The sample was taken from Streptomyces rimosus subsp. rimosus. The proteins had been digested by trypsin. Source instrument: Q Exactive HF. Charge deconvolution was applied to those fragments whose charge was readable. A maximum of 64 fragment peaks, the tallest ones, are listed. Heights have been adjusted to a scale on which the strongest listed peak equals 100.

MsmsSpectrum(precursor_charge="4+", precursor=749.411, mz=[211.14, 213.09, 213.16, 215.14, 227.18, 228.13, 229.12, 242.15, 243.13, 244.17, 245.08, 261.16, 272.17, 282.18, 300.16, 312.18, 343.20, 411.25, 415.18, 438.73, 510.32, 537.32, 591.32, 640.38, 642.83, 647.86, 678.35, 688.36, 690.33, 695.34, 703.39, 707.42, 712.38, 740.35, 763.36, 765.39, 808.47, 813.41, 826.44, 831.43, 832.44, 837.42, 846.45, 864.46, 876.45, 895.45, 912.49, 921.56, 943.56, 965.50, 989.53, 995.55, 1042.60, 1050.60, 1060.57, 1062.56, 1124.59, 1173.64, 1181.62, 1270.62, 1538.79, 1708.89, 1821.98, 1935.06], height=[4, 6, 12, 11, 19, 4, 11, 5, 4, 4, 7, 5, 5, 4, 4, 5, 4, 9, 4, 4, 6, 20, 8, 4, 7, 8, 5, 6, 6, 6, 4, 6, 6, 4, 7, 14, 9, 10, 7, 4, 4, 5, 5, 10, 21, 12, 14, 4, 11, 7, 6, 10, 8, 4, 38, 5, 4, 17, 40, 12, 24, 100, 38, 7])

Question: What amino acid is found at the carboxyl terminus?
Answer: That is arginine (R).

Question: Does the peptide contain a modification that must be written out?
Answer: Nope.

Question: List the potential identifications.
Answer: YKDLQDIIAILGIDELGEEDKLVVHR
Match confidence: confident

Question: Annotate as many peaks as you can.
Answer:
213.16  int. LV
215.14  int. EL-CO
227.18  int. II
229.12  int. DL
242.15  int. LQ
243.13  int. EL
245.08  int. DE
300.16  int. ELG
312.18  y_2
411.25  y_3
415.18  int. GIDE
438.73  b_7 2+
510.32  y_4
591.32  y_10 2+
647.86  y_11 2+
703.39  y_12-H2O 2+
712.38  y_12 2+
763.36  b_6
826.44  y_14 2+
876.45  b_7
989.53  b_8
995.55  y_8
1060.57  b_9
1124.59  y_9
1173.64  b_10
1181.62  y_10
1538.79  y_13
1708.89  y_15
1821.98  y_16
1935.06  y_17

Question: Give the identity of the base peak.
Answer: The peak at m/z 1708.89 is assigned to y_15, which represents the last 15 residues (GIDELGEEDKLVVHR), charge 1+.